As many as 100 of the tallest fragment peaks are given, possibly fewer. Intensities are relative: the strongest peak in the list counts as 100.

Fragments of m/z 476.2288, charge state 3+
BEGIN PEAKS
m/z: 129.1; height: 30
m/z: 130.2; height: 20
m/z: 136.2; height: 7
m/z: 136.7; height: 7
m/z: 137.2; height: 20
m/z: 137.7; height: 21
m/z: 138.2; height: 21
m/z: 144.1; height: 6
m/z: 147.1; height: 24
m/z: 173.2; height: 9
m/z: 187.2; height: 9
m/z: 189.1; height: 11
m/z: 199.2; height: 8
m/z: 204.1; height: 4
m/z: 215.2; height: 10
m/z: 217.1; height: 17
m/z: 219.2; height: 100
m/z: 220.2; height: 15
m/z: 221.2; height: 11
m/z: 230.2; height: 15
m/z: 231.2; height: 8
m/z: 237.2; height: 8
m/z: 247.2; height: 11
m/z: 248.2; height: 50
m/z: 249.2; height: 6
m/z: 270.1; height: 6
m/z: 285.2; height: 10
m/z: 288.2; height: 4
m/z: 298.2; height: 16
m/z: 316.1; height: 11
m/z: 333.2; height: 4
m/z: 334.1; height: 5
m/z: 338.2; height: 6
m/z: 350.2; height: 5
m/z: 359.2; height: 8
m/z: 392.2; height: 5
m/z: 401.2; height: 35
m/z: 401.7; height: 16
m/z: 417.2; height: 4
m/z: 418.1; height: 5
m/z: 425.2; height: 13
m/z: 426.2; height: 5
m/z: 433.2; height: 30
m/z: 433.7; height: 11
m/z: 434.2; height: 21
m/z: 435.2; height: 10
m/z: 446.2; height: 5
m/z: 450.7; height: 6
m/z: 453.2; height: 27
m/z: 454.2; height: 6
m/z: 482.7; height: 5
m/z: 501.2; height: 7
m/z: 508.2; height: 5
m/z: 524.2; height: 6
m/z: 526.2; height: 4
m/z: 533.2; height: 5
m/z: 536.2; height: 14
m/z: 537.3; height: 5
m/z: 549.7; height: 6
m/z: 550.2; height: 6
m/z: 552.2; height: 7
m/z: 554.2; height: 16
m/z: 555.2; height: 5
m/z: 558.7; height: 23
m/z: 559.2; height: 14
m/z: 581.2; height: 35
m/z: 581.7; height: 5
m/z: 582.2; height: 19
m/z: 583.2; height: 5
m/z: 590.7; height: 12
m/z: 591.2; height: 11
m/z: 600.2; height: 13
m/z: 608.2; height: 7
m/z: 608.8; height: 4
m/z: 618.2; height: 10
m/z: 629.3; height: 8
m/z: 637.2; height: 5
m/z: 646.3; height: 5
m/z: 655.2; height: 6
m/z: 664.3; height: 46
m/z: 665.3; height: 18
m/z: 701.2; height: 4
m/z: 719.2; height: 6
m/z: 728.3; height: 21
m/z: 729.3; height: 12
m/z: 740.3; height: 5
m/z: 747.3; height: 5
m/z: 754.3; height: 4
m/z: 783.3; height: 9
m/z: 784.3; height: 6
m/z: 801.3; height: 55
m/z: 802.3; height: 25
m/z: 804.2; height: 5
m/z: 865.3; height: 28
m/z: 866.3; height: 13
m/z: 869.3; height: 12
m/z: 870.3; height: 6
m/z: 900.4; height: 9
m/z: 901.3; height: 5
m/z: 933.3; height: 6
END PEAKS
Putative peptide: FVDTVHM[Oxidation]FGETK
P(correct): 98%
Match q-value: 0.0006 | Protein's organism: Trichodesmium erythraeum | Measured neutral mass: 1425.665 Da | Order not fixed by the main ion series: F1-V2
Peaks accounted for:
147.1: y1
248.2: y2
189.1: y3++
434.2: y4
581.2: y5
728.3: y6
865.3: y7
433.2: y7++
482.7: y8++
533.2: y9++
591.2: y10++
247.2: b2
129.1: y1-H2O
359.2: y3-H2O
417.2: y4-NH3
219.2: a2
334.1: a3
729.3: y6 M+1
866.3: y7 M+1

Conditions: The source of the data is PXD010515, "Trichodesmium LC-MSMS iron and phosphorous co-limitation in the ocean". Sample source (organism): Trichodesmium erythraeum IMS101. Conditions of this sample: strain: IMS101. Proteins were cut into peptides with trypsin. Mass spectrometer: Orbitrap Fusion. Fragments were measured at unit resolution, so match them within 0.5 m/z.